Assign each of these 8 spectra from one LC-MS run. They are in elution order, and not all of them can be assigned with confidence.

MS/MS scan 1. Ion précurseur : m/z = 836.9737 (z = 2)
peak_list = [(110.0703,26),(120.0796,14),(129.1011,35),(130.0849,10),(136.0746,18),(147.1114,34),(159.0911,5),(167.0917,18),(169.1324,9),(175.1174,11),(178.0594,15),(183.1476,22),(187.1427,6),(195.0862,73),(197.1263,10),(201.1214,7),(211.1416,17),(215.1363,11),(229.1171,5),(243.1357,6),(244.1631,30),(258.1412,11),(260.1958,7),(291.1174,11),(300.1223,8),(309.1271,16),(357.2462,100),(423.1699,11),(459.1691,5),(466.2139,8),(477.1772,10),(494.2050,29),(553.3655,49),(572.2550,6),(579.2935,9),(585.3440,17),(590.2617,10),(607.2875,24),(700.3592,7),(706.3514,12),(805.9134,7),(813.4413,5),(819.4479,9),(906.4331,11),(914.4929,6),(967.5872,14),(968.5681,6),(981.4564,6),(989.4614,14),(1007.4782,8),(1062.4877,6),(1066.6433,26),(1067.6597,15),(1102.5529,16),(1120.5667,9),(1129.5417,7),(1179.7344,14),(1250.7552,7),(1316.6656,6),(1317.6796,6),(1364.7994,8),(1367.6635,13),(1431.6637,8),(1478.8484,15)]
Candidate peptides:
#1 GHNNAIVEATIPVPIK (prob. 99%)
Calculated mass: 1671.9308 Da
Precursor error: +1.2 ppm
Bonds covered: 12 of 15
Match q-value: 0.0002
Observed mass: 1671.933 Da
Residues whose order the peaks leave open: G1-H2, E8-A9, P12-V13
Fragment matches: [(147.1114, "y_1"), (260.1958, "y_2"), (357.2462, "y_3"), (553.3655, "y_5"), (967.5872, "y_9"), (1066.6433, "y_10"), (1179.7344, "y_11"), (1250.7552, "y_12"), (1364.7994, "y_13"), (1478.8484, "y_14"), (195.0862, "b_2"), (309.1271, "b_3"), (423.1699, "b_4"), (494.2050, "b_5"), (607.2875, "b_6"), (706.3514, "b_7"), (906.4331, "b_9"), (1007.4782, "b_10"), (1120.5667, "b_11"), (1316.6656, "b_13"), (129.1011, "y_1-H2O"), (130.0849, "y_1-NH3"), (291.1174, "b_3-H2O"), (477.1772, "b_5-NH3"), (590.2617, "b_6-NH3"), (989.4614, "b_10-H2O"), (1102.5529, "b_11-H2O"), (167.0917, "a_2"), (466.2139, "a_5"), (579.2935, "a_6"), (169.1324, "internal PV-CO"), (183.1476, "internal IP-CO"), (187.1427, "internal TI-CO"), (197.1263, "internal PV"), (201.1214, "internal VE-CO"), (211.1416, "internal IP"), (215.1363, "internal TI"), (229.1171, "internal VE"), (110.0703, "H immonium"), (1317.6796, "b_13 iso1")]

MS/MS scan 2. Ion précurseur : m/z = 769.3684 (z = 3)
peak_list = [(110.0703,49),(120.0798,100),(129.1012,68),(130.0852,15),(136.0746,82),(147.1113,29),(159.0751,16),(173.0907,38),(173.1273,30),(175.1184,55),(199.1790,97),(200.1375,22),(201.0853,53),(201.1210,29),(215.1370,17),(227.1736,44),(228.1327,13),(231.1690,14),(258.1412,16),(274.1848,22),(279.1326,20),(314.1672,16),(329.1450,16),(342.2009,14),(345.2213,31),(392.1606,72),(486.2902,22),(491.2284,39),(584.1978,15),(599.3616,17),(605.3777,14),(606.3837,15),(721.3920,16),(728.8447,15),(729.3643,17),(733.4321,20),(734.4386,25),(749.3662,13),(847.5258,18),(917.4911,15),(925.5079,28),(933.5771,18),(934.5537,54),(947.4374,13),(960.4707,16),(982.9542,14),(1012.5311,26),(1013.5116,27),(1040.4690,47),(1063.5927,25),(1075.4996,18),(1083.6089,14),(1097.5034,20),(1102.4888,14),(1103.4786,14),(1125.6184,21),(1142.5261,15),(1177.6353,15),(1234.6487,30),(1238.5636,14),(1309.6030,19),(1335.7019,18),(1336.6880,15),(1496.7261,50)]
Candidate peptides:
#1 LIDAMEHPEKEEYANFTIR (prob. 45%)
#2 LLDAMEHPEKEEYANFTIR (prob. 45%)
Leucine and isoleucine cannot be told apart here.
Observed mass: 2305.083 Da
Fragment matches for the leading candidate: [(175.1184, "y_1"), (721.3920, "y_6"), (1142.5261, "y_9"), (1496.7261, "y_12"), (947.4374, "y_15++"), (982.9542, "y_16++"), (1040.4690, "y_17++"), (227.1736, "b_2"), (342.2009, "b_3"), (199.1790, "a_2"), (110.0703, "H immonium"), (120.0798, "F immonium"), (136.0746, "Y immonium")]

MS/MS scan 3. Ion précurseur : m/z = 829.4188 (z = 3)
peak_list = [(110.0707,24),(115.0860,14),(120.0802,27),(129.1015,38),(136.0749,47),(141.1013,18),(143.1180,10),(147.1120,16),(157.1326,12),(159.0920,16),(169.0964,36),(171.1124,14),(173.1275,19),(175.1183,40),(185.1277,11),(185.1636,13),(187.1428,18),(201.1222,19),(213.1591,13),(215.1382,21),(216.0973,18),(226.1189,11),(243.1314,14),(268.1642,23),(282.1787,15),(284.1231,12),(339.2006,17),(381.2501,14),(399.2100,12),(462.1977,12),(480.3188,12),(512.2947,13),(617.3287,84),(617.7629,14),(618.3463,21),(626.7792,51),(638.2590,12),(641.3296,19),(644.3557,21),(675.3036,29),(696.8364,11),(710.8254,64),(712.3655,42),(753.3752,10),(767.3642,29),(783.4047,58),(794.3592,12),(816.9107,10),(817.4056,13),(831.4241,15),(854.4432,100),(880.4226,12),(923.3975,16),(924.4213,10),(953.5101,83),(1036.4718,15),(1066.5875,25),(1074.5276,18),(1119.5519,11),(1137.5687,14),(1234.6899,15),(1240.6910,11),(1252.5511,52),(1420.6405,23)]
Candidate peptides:
#1 YEAHHGVEITDPAIVAAAELSHR (prob. 99%)
Calculated mass: 2485.2350 Da
Precursor error: -0.2 ppm
Bonds covered: 15 of 22
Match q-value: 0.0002
Observed mass: 2485.235 Da
Residues whose order the peaks leave open: Y1-H5, G6-V7, T10-D11, S21-H22
Fragment matches: [(175.1183, "y_1"), (399.2100, "y_3"), (512.2947, "y_4"), (641.3296, "y_5"), (712.3655, "y_6"), (783.4047, "y_7"), (854.4432, "y_8"), (953.5101, "y_9"), (1066.5875, "y_10"), (1234.6899, "y_12"), (638.2590, "b_5"), (794.3592, "b_7"), (923.3975, "b_8"), (462.1977, "b_8++"), (1036.4718, "b_9"), (1252.5511, "b_11"), (626.7792, "b_11++"), (675.3036, "b_12++"), (1420.6405, "b_13"), (710.8254, "b_13++"), (767.3642, "b_14++"), (816.9107, "b_15++"), (617.7629, "b_11-H2O++"), (141.1013, "internal PA-CO"), (143.1180, "internal VA-CO"), (157.1326, "internal AI-CO"), (169.0964, "internal PA"), (171.1124, "internal VA"), (173.1275, "internal LS-CO"), (185.1277, "internal AI"), (185.1636, "internal IV-CO"), (187.1428, "internal IT-CO"), (201.1222, "internal LS"), (213.1591, "internal IV"), (215.1382, "internal IT"), (243.1314, "internal EI"), (282.1787, "internal PAI"), (284.1231, "internal DPA"), (381.2501, "internal PAIV"), (110.0707, "H immonium"), (136.0749, "Y immonium"), (817.4056, "b_15++ iso1")]

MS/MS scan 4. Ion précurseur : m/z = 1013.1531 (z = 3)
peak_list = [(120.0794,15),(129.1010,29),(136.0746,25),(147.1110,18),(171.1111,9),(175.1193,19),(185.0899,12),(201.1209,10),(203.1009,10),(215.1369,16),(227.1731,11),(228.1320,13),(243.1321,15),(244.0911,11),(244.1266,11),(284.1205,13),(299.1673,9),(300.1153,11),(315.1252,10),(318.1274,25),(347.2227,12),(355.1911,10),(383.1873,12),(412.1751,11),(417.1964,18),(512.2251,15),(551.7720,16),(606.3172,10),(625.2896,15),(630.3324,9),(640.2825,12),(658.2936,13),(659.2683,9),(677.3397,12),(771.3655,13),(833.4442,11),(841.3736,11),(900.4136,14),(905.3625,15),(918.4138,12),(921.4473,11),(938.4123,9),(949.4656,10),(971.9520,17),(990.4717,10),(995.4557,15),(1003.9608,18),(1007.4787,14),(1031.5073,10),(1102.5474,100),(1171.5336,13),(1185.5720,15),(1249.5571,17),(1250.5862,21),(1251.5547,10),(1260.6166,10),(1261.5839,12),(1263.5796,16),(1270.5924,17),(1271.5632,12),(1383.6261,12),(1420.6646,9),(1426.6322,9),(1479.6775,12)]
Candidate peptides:
#1 TTDVTGTIELPEGVEM(+15.99)VM(+15.99)PGDNIQMTVK (prob. 90%)
Calculated mass: 3036.4341 Da
Precursor error: +1.1 ppm
Bonds covered: 12 of 27
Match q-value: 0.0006
Observed mass: 3036.437 Da
Residues whose order the peaks leave open: G6-E9, P11-V17, P19-D21, N22-I23, Q24-M25, T26-V27
Fragment matches: [(147.1110, "y_1"), (347.2227, "y_3"), (606.3172, "y_5"), (833.4442, "y_7"), (1102.5474, "y_10"), (551.7720, "y_10++"), (1249.5571, "y_11"), (625.2896, "y_11++"), (1003.9608, "y_18++"), (1260.6166, "y_23++"), (203.1009, "b_2"), (318.1274, "b_3"), (417.1964, "b_4"), (918.4138, "b_9"), (1031.5073, "b_10"), (129.1010, "y_1-H2O"), (1185.5720, "y_11-CH4SO"), (971.9520, "y_18-CH4SO++"), (995.4557, "y_18-NH3++"), (185.0899, "b_2-H2O"), (300.1153, "b_3-H2O"), (658.2936, "b_7-H2O"), (771.3655, "b_8-H2O"), (900.4136, "b_9-H2O"), (1007.4787, "parent-NH3+++"), (284.1205, "internal PEG"), (383.1873, "internal PEGV"), (512.2251, "internal PEGVE")]

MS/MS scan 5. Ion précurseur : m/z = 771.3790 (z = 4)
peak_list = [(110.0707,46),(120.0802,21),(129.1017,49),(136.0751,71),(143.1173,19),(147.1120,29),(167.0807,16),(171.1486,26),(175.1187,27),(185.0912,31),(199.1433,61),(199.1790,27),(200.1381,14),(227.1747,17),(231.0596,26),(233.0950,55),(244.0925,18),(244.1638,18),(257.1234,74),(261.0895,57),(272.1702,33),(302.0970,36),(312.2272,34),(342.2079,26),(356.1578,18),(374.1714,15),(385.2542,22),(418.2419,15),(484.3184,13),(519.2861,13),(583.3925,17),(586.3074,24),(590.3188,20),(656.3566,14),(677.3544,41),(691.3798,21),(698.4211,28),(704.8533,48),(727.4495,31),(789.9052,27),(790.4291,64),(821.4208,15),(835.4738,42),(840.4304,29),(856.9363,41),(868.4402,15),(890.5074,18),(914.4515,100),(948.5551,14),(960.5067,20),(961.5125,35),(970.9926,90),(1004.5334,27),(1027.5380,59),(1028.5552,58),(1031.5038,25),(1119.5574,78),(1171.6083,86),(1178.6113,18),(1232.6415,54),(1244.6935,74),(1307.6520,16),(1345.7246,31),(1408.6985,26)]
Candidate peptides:
#1 DDALKLDPYNEETGITEDDIHDVVLPR (prob. 99%)
Calculated mass: 3081.4779 Da
Precursor error: +2.9 ppm
Bonds covered: 18 of 26
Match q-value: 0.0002
Observed mass: 3081.487 Da
Residues whose order the peaks leave open: L4-L6, D7-P8, N10-E12, G14-I15
Fragment matches: [(175.1187, "y_1"), (272.1702, "y_2"), (385.2542, "y_3"), (484.3184, "y_4"), (583.3925, "y_5"), (698.4211, "y_6"), (835.4738, "y_7"), (418.2419, "y_7++"), (948.5551, "y_8"), (1178.6113, "y_10"), (1307.6520, "y_11"), (1408.6985, "y_12"), (704.8533, "y_12++"), (789.9052, "y_14++"), (840.4304, "y_15++"), (231.0596, "b_2"), (302.0970, "b_3"), (656.3566, "b_6"), (868.4402, "b_8"), (1031.5038, "b_9"), (312.2272, "internal VVL"), (110.0707, "H immonium"), (136.0751, "Y immonium")]

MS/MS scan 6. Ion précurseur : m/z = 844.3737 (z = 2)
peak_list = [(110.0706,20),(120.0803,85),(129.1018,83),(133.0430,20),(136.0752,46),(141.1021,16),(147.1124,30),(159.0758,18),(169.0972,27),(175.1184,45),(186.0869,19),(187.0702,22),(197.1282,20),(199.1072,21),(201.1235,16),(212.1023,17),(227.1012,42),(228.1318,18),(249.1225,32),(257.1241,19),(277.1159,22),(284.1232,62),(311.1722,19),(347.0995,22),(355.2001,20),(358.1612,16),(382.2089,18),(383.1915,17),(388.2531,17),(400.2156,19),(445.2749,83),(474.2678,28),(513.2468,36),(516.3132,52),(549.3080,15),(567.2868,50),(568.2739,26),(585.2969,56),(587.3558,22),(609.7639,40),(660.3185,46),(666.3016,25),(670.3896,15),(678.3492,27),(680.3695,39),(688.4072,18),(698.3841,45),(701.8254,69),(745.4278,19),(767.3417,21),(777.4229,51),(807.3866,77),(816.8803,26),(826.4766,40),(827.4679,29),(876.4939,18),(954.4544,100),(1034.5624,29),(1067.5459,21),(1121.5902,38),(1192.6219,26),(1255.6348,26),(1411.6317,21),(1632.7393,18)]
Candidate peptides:
#1 FEDDNLFFFGGHSR (prob. 99%)
Calculated mass: 1686.7427 Da
Precursor error: -5.8 ppm
Bonds covered: 7 of 13
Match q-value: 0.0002
Observed mass: 1686.733 Da
Residues whose order the peaks leave open: F1-E2, D3-N5, G10-S13
Fragment matches: [(175.1184, "y_1"), (513.2468, "y_5"), (660.3185, "y_6"), (807.3866, "y_7"), (954.4544, "y_8"), (1067.5459, "y_9"), (1411.6317, "y_12"), (277.1159, "b_2"), (249.1225, "a_2"), (110.0706, "H immonium"), (120.0803, "F immonium")]
Likely co-fragmented peptide: GEAFDPHQHQAIAMVPAPEGVASGTVVEVFQR (4+, m/z 844.42): b_2 187.0702, y_4 549.3080, y_5 678.3492, y_6 777.4229, y_7 876.4939, y_9 1034.5624, y_10 1121.5902, y_11 1192.6219

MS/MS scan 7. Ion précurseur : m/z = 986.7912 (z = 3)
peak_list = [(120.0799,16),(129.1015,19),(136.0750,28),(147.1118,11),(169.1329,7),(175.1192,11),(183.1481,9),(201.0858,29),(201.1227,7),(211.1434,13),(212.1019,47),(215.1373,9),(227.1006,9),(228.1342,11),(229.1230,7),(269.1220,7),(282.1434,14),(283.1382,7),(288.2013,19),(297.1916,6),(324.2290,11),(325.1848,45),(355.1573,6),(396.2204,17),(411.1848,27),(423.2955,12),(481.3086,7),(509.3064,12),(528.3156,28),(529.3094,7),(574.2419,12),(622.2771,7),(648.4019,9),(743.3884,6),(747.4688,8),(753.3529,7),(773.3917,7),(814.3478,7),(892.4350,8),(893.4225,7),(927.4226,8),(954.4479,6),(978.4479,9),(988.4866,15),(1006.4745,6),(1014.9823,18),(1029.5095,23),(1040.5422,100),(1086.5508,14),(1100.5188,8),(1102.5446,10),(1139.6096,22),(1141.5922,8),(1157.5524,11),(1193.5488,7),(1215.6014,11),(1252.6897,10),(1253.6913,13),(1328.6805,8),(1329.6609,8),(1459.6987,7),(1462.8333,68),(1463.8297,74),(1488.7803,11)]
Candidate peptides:
#1 (-17.03)-QVAEYADGIGPDYHMLIEETSQPGNIK (prob. 90%)
Calculated mass: 2957.3753 Da
Precursor error: -7.9 ppm
Bonds covered: 11 of 26
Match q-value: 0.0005
Observed mass: 2957.352 Da
Residues whose order the peaks leave open: Q1-A3, D7-I9, G10-M15, E18-T20, S21-Q22, P23-I26
Fragment matches: [(147.1118, "y_1"), (528.3156, "y_5"), (743.3884, "y_7"), (1102.5446, "y_10"), (1215.6014, "y_11"), (1328.6805, "y_12"), (1014.9823, "y_18++"), (1157.5524, "y_21++"), (282.1434, "b_3"), (411.1848, "b_4"), (574.2419, "b_5"), (129.1015, "y_1-H2O"), (1006.4745, "y_18-NH3++"), (136.0750, "Y immonium")]
Likely co-fragmented peptide: IAPNLPLLVPGIGAQGGDIR (2+, m/z 986.07): y_1 175.1192, y_2 288.2013, b_4 396.2204, b_5 509.3064, y_11 1040.5422, y_12 1139.6096, y_13 1252.6897, y_15 1462.8333

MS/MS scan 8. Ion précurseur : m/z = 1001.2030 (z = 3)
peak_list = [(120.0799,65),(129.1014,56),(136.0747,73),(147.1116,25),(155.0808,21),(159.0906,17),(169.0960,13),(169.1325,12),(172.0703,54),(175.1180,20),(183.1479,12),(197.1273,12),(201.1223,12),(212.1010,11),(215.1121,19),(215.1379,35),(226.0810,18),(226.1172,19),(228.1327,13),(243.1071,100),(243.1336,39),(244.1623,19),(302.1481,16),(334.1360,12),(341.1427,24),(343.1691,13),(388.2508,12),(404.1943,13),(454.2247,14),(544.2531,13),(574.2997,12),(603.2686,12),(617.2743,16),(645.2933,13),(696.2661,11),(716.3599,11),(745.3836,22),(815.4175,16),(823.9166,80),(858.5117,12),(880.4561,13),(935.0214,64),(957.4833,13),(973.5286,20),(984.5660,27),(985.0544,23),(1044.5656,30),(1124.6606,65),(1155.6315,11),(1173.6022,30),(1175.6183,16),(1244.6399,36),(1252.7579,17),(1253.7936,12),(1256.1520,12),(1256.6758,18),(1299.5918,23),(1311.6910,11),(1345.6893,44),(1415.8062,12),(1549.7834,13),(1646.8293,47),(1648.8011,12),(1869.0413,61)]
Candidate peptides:
#1 NGAFTGGSGWVVPQDLYKPILQDAVQLK (prob. 90%)
Calculated mass: 3000.5709 Da
Precursor error: +5.4 ppm
Bonds covered: 12 of 27
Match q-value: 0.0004
Observed mass: 3000.587 Da
Residues whose order the peaks leave open: N1-G2, F4-T5, G6-S8, G9-V11, P13-L16, P19-A24, Q26-L27
Fragment matches: [(147.1116, "y_1"), (388.2508, "y_3"), (244.1623, "y_4++"), (1124.6606, "y_10"), (1252.7579, "y_11"), (1415.8062, "y_12"), (1869.0413, "y_16"), (935.0214, "y_16++"), (984.5660, "y_17++"), (1155.6315, "y_20++"), (1256.1520, "y_23++"), (172.0703, "b_2"), (243.1071, "b_3"), (129.1014, "y_1-H2O"), (226.0810, "b_3-NH3"), (215.1121, "a_3"), (169.1325, "internal VP-CO"), (197.1273, "internal VP"), (226.1172, "internal PQ"), (228.1327, "internal VQ"), (341.1427, "internal PQD"), (454.2247, "internal PQDL"), (745.3836, "internal PQDLYK"), (120.0799, "F immonium"), (136.0747, "Y immonium"), (159.0906, "W immonium")]

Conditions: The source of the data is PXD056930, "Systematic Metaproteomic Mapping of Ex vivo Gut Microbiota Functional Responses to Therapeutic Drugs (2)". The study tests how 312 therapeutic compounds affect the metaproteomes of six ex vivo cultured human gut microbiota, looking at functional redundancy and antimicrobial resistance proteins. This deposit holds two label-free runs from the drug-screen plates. Experimental condition: organism: human gut metagenome; material: feces (ex vivo cultured gut microbiota). Proteolysis was carried out with trypsin. The measurements used Orbitrap Exploris 480 as the mass spectrometer and HCD for fragmentation.